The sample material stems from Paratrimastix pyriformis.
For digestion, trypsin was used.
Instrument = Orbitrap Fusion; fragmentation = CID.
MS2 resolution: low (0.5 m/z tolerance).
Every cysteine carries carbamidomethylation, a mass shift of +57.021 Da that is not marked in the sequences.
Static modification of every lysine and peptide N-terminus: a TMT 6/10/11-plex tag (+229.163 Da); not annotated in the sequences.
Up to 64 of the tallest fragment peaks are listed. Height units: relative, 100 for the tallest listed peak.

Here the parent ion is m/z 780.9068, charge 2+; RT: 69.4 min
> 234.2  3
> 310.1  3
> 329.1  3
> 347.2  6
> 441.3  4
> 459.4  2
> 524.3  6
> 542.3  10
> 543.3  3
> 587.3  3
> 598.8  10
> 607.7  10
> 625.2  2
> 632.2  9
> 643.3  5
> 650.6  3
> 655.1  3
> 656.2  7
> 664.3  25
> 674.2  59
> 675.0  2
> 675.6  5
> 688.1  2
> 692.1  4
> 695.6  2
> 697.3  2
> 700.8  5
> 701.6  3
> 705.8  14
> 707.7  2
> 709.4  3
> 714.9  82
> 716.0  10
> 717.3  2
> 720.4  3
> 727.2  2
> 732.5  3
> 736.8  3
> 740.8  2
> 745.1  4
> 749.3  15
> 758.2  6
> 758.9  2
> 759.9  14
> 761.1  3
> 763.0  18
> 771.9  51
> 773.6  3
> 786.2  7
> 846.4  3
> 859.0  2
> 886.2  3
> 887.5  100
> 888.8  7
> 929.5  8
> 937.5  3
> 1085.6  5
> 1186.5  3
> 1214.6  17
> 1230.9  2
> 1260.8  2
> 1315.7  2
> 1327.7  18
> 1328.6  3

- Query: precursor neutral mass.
  Taking the proton mass 1.00728 off the m/z and then multiplying by 2 gives 1559.799 Da.

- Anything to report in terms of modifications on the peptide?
  The answer is no.

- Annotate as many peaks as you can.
  234.2 [y2 +TN] | 347.2 [y3 +L] | 674.2 [y6 +PTE] | 846.4 [y8 +AT] | 459.4 [b2 +TQ] | 587.3 [b3 +Q] | 887.5 [b6 +QAT] | 1085.6 [b8 +PT] | 1214.6 [b9 +E] | 1327.7 [b10 +L] | 329.1 [y3-H2O] | 441.3 [b2-H2O] | 697.3 [b4-H2O] | 771.9 [p-H2O²⁺] | 1328.6 [b10+i]

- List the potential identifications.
    TQQQATPTELTN, secure

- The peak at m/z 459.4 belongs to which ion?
  m/z 459.4 is identified as b2, representing the first 2 residues (TQ), charge 1+.

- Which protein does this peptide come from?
  MIP plasma membrane transporter (PAPYR_2035, A0ABQ8UVS4), residues 303 to 314.